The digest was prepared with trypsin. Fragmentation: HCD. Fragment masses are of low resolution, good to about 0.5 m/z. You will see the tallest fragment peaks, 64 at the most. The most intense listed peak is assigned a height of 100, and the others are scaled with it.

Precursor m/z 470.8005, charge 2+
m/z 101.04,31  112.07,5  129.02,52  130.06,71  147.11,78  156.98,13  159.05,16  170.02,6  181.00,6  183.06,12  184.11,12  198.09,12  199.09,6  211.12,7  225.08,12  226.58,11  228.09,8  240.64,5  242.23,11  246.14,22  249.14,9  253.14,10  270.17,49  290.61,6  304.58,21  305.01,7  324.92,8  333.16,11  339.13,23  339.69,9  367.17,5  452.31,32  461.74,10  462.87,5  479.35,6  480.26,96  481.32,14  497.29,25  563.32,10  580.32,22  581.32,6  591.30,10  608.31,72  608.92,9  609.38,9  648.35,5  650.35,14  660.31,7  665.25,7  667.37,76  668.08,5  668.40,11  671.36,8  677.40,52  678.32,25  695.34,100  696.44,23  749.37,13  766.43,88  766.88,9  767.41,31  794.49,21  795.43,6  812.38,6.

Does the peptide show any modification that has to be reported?
Negative.

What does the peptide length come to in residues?
8 residues in total.

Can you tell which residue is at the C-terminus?
The residue is lysine (K).

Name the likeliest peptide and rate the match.
RLPLQSVK
Match confidence: very high, 99%

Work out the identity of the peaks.
y1 147.11
y2 246.14
y3 333.16
y6 671.36
b2 270.17
b3 367.17
b4 480.26
b4++ 240.64
b5 608.31
b6 695.34
b7 794.49
y1-NH3 130.06
y2-H2O 228.09
b2-NH3 253.14
b5-NH3 591.30
b6-H2O 677.40
a2 242.23
a3 339.13
a5 580.32
a1 or y1-H2O 129.02
precursor-H2O++ 461.74
b4 isotope 481.32
b6 isotope 696.44
b7 isotope 795.43

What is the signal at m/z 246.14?
m/z: 246.14 | Ion: y2 | Description: the last 2 residues (VK), charge 1+

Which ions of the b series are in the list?
b2, b3, b4, b5, b6 and b7.

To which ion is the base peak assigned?
m/z 695.34 is labelled b6, which refers to the first 6 residues (RLPLQS), charge 1+.